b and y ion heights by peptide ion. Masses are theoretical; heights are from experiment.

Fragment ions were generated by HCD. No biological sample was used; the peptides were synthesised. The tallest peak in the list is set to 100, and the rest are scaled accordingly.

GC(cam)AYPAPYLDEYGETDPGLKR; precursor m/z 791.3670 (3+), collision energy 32
570.372 [100] = y5
289.096 [57] = b3
876.926 [37] = y15^2
218.059 [31] = b2
960.971 [27] = y17^2
972.511 [17] = y9
175.119 [12] = y1
1135.574 [12] = y10
1264.617 [9] = y11
1379.644 [9] = y12
285.690 [8] = y5^2
912.444 [8] = y16^2
1042.502 [5] = y18^2
1492.728 [5] = y13
786.447 [4] = y7
746.868 [4] = y13^2
828.399 [4] = y14^2
452.160 [4] = b4
303.214 [4] = y2
915.489 [3] = y8
1752.844 [2] = y15
1655.791 [2] = y14
416.298 [1] = y3

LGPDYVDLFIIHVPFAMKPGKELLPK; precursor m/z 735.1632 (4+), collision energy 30
728.423 [100] = y13^2
244.166 [53] = y2
881.545 [49] = y8
846.487 [28] = y15^2
441.276 [28] = y8^2
777.957 [27] = y14^2
798.132 [27] = y21^3
852.487 [23] = y22^3
903.029 [22] = y16^2
765.110 [22] = y20^3
890.829 [14] = y23^3
171.113 [14] = b2
959.571 [13] = y17^2
942.187 [13] = y25^3
1033.105 [12] = y18^2
1455.839 [11] = y13
1147.161 [10] = y20^2
383.193 [10] = b4
923.180 [9] = y24^3
692.369 [9] = b12^2
602.355 [9] = y16^3
689.073 [9] = y18^3
1020.504 [8] = b9
147.113 [8] = y1
640.050 [6] = y17^3
760.351 [6] = b7
546.256 [6] = b5
1133.588 [6] = b10
564.660 [5] = y15^3
873.435 [5] = b8
1077.576 [5] = b19^2
470.334 [2] = y4
606.363 [2] = y11^2
823.440 [2] = b22^3
268.166 [2] = b3
505.324 [2] = y9^2
357.250 [2] = y3
364.239 [2] = y6^2
485.951 [1] = y13^3

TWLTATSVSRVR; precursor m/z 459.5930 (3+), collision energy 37
545.322 [100] = y10^2
488.780 [78] = y9^2
288.134 [38] = b2
175.119 [29] = y1
438.257 [25] = y8^2
402.738 [16] = y7^2
703.421 [9] = y6
804.469 [7] = y7
875.506 [7] = y8
517.320 [7] = y4
352.214 [6] = y6^2
638.362 [5] = y11^2
274.187 [5] = y2
616.389 [4] = y5
976.553 [3] = y9
308.698 [2] = y5^2
401.218 [2] = b3
430.288 [1] = y3
259.164 [1] = y4^2

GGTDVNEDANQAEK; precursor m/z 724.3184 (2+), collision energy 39
331.125 [100] = b4
1018.444 [88] = y9
347.193 [58] = y3
775.358 [53] = y7
660.331 [51] = y6
216.098 [51] = b3
589.294 [45] = y5
904.401 [43] = y8
147.113 [32] = y1
475.251 [32] = y4
115.050 [22] = b2
276.155 [21] = y2
1117.512 [18] = y10

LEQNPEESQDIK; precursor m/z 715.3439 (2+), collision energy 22
945.452 [100] = y8
594.281 [92] = y10^2
485.235 [62] = b4
371.193 [38] = b3
1059.495 [36] = y9
243.134 [30] = b2
590.314 [26] = y5
260.197 [18] = y2
147.113 [18] = y1
1187.554 [14] = y10
658.802 [12] = y11^2
1170.491 [12] = b10
473.230 [11] = y8^2
719.357 [10] = y6
375.224 [8] = y3
840.373 [6] = b7
503.282 [6] = y4
1283.575 [5] = b11
848.400 [5] = y7
711.331 [4] = b6
530.251 [4] = y9^2
927.405 [3] = b8
582.288 [2] = b5
1055.464 [2] = b9
1316.596 [1] = y11

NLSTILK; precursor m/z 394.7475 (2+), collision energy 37
147.113 [100] = y1
260.197 [97] = y2
561.361 [36] = y5
373.281 [20] = y3
474.329 [15] = y4
228.134 [8] = b2
674.445 [8] = y6

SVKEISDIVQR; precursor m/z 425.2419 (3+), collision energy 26
402.246 [100] = y3
759.388 [53] = b7
303.178 [45] = y2
515.330 [25] = y4
630.357 [24] = y5
544.309 [15] = y9^2
557.329 [14] = b5
175.119 [12] = y1
872.472 [11] = b8
187.108 [10] = b2
444.245 [9] = b4
717.389 [8] = y6
201.627 [7] = y3^2
380.198 [7] = b7^2
258.169 [6] = y4^2
644.361 [5] = b6
830.473 [3] = y7
322.684 [2] = b6^2
315.203 [2] = b3

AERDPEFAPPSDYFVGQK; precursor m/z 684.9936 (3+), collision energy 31
569.282 [100] = y10^2
916.416 [59] = b8
1040.505 [31] = y9
1137.557 [23] = y10
698.310 [22] = b6
845.379 [22] = b7
520.756 [17] = y9^2
472.215 [11] = b4
943.452 [9] = y8
332.193 [9] = y3
147.113 [7] = y1
423.193 [7] = b7^2
741.393 [6] = y6
431.261 [5] = y4
458.712 [5] = b8^2
578.330 [4] = y5
856.420 [3] = y7
349.659 [3] = b6^2
991.468 [2] = y17^2
357.188 [2] = b3
507.238 [2] = b9^2
1208.595 [1] = y11
275.171 [1] = y2
201.087 [1] = b2
555.764 [1] = b10^2
599.280 [1] = b11^2
1312.580 [1] = b12

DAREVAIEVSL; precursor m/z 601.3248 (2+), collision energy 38
884.447 [100] = b8
219.134 [73] = y2
642.321 [57] = b6
755.405 [38] = b7
132.102 [32] = y1
571.283 [10] = b5
983.516 [6] = b9
343.172 [6] = b3
472.215 [6] = b4
318.202 [2] = y3
321.664 [2] = b6^2
187.071 [2] = b2
1070.548 [2] = b10
286.145 [1] = b5^2
378.206 [1] = b7^2
442.727 [1] = b8^2

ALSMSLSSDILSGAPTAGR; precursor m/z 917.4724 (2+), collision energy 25
501.278 [100] = y5
1231.628 [87] = y13
716.369 [82] = y8
716.376 [82] = y15^2
829.453 [64] = y9
629.337 [54] = y7
1144.596 [45] = y12
1431.744 [29] = y15
1057.564 [28] = y11
1344.712 [24] = y14
942.537 [21] = y10
1005.492 [18] = b10
892.408 [17] = b9
1333.667 [16] = b14
572.315 [15] = y6
232.140 [13] = y2
272.160 [11] = b3
490.233 [11] = b5
603.317 [11] = b6
1118.576 [11] = b11
825.412 [6] = y17^2
690.349 [6] = b7
1205.608 [5] = b12
1649.816 [5] = y17
303.178 [5] = y3
185.128 [5] = b2
1262.630 [3] = b13
1562.784 [3] = y16
175.119 [3] = y1
781.896 [3] = y16^2
403.201 [3] = b4
404.225 [2] = y4
777.381 [1] = b8
881.954 [1] = y18^2

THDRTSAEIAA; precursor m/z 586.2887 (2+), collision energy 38
898.401 [100] = b8
449.704 [68] = b8^2
161.092 [20] = y2
385.183 [18] = b7^2
769.359 [13] = b7
239.114 [12] = b2
1011.485 [10] = b9
506.246 [8] = b9^2
349.664 [6] = b6^2
933.464 [4] = y9
698.322 [3] = b6
510.242 [2] = b4
541.765 [2] = b10^2
354.141 [1] = b3
1082.522 [1] = b10
274.176 [1] = y3
818.437 [1] = y8
611.290 [1] = b5

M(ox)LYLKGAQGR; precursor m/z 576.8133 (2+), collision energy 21
488.258 [100] = y5
424.190 [81] = b3
616.353 [63] = y6
729.437 [54] = y7
446.754 [48] = y8^2
892.500 [39] = y8
537.274 [37] = b4
261.127 [35] = b2
665.369 [11] = b5
360.199 [11] = y3
232.140 [10] = y2
503.296 [8] = y9^2
431.236 [7] = y4
175.119 [4] = y1
921.486 [4] = b8
722.391 [4] = b6

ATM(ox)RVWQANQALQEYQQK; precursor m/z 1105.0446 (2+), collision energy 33
566.293 [100] = y4
275.171 [70] = y2
695.336 [63] = y5
637.309 [63] = b11^2
1386.695 [55] = b12
1273.611 [43] = b11
823.394 [42] = y6
936.479 [38] = y7
403.230 [37] = y3
889.435 [35] = b7
1643.796 [35] = b14
1007.516 [31] = y8
960.472 [28] = b8
1074.515 [24] = b9
1514.753 [24] = b13
601.790 [22] = b10^2
761.376 [22] = b6
822.402 [21] = b14^2
1202.573 [20] = b10
476.229 [19] = b4
1806.859 [18] = b15
575.297 [15] = b5
147.113 [14] = y1
1135.574 [14] = y9
1320.654 [13] = y11
1249.617 [13] = y10